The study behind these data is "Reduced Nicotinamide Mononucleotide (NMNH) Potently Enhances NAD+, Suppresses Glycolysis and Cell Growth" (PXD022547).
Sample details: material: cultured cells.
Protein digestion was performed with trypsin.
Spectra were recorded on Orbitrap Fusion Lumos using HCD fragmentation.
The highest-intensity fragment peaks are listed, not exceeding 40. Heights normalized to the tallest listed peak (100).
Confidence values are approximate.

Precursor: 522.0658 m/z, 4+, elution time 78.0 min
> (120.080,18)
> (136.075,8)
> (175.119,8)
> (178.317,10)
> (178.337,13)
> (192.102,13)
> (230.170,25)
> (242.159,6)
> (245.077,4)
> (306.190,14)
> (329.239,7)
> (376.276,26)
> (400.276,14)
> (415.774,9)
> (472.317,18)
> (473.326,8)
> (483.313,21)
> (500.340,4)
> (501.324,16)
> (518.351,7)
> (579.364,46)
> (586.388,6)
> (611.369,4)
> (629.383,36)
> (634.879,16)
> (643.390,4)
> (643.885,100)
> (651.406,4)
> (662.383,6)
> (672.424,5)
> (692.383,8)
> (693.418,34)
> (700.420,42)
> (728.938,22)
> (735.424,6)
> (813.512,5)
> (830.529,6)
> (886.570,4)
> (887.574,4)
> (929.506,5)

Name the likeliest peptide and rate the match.
1. [TMT6plex]-VATQAVEDVLNIAK[TMT6plex]R, confident, 99%

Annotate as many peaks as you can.
175.119 [y1], 230.170 [intact tag], 245.077 [internal ED], 329.239 [b1], 400.276 [b2], 415.774 [y5(2+)], 472.317 [y6(2+)], 473.326 [a3], 483.313 [b3-18], 501.324 [b3], 579.364 [y8(2+)], 586.388 [y3-17], 611.369 [b4-18], 629.383 [b4], 634.879 [y9-18(2+)], 643.885 [y9(2+)], 672.424 [a5], 693.418 [y10(2+)], 700.420 [b5], 728.938 [y11(2+)], 813.512 [y5-17]